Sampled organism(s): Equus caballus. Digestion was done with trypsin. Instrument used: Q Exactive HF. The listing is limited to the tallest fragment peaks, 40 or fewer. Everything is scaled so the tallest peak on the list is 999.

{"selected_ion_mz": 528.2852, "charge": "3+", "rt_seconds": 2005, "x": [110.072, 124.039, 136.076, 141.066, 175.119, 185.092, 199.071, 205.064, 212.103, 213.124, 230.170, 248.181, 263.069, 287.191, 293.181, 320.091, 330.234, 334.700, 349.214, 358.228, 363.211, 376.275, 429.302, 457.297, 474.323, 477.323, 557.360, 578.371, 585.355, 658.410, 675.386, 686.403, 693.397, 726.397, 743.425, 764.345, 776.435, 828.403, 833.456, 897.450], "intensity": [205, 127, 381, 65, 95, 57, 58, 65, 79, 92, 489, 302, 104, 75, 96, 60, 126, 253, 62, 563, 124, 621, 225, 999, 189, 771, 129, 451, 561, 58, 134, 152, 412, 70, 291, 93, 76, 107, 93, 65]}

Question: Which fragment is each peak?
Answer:
y1: 376.275
y2: 477.323
y3: 578.371
y4: 693.397
y6: 897.450
b1: 287.191
b2: 358.228
b3: 457.297
b4: 585.355
b5: 686.403
b6: 743.425
y4-H2O: 675.386
y5-CH4SO: 776.435
y6-CH4SO: 833.456
b6-NH3: 726.397
a2: 330.234
a3: 429.302
a4: 557.360
a5: 658.410
int(GM[Oxidation]): 205.064
int(M[Oxidation]D): 263.069
int(GM[Oxidation]D): 320.091
tag ion: 230.170

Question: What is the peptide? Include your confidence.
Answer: [TMT6plex]-GAVQTGM[Oxidation]DTTK[TMT6plex] (high, 99%)

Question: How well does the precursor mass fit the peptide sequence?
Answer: The mass error is -6.3 ppm, as the calculated m/z is 528.2885.

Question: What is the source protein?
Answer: Perilipin-4 (PLIN4, A0A3Q2LFC7), residues 349 to 359.